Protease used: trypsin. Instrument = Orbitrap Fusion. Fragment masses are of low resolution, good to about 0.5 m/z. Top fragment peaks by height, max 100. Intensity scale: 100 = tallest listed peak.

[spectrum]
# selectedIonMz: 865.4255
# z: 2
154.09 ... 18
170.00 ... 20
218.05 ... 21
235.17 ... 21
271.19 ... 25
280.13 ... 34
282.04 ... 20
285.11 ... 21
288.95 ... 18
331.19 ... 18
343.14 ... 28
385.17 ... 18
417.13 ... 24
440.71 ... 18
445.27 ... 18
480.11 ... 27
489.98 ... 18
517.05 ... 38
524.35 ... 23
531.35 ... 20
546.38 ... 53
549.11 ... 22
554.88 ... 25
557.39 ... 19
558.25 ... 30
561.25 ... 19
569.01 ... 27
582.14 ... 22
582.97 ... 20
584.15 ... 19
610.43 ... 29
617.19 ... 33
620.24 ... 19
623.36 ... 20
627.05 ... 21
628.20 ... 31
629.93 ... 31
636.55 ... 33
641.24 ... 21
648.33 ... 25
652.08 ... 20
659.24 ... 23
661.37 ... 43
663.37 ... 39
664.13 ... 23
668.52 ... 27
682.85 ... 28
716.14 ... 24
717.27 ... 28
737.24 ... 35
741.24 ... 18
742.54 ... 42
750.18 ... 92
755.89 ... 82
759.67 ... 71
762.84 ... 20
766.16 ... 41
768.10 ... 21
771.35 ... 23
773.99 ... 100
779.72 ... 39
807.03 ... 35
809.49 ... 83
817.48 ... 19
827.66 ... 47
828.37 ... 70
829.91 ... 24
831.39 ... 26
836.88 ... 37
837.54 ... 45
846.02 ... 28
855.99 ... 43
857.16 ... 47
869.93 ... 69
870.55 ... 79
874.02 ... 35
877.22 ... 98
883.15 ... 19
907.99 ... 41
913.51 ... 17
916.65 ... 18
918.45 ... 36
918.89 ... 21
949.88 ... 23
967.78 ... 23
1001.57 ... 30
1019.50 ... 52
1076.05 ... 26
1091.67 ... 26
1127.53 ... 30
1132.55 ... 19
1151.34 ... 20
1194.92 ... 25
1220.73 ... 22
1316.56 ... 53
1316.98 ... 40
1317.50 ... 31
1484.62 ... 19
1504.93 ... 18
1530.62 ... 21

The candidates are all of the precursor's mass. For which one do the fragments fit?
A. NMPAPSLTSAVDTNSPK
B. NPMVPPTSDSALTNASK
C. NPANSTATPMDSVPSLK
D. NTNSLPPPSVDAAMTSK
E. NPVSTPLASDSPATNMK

Choice A (NMPAPSLTSAVDTNSPK).

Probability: 0.99
Assigned peaks: 331.19 -> y3, 445.27 -> y4, 546.38 -> y5, 661.37 -> y6, 831.39 -> y8, 918.45 -> y9, 1019.50 -> y10, 1132.55 -> y11, 610.43 -> y12 2+, 1316.56 -> y13, 343.14 -> b3, 218.05 -> a2